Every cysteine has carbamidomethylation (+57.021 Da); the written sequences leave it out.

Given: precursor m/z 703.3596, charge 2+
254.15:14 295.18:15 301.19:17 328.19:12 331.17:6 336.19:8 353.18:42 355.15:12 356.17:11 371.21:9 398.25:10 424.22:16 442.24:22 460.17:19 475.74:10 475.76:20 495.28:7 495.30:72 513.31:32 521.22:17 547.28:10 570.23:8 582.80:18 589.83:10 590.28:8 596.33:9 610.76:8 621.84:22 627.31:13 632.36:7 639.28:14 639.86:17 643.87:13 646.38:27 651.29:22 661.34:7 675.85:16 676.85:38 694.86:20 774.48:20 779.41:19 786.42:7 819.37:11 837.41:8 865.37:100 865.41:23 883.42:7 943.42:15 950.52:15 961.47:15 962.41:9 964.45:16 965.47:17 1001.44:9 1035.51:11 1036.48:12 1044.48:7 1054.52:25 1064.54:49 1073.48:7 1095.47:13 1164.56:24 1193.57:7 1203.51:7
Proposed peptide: ELVDYGPHPPPGK
Confidence: 90%
Alternatives: none
Precursor error: +0.6 ppm
Residues whose order the peaks leave open: E1-V3, D4-Y5, G6-P7, P11-K13
Annotation: [(301.19, "y3 +PGK"), (398.25, "y4 +P"), (495.30, "y5 +P"), (632.36, "y6 +H"), (786.42, "y8 +GP"), (1064.54, "y10 +DY"), (694.86, "parent-NH3++")]

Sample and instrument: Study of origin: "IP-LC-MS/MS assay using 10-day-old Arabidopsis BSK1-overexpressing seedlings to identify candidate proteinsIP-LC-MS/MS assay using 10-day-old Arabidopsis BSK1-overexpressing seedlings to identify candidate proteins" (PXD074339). The analysed material came from Arabidopsis thaliana. Conditions of this sample: material: seedlings; time: 10 days; extract: anti-GFP immunoprecipitation. Proteins were digested with trypsin. Data were collected with CID fragmentation on timsTOF Pro.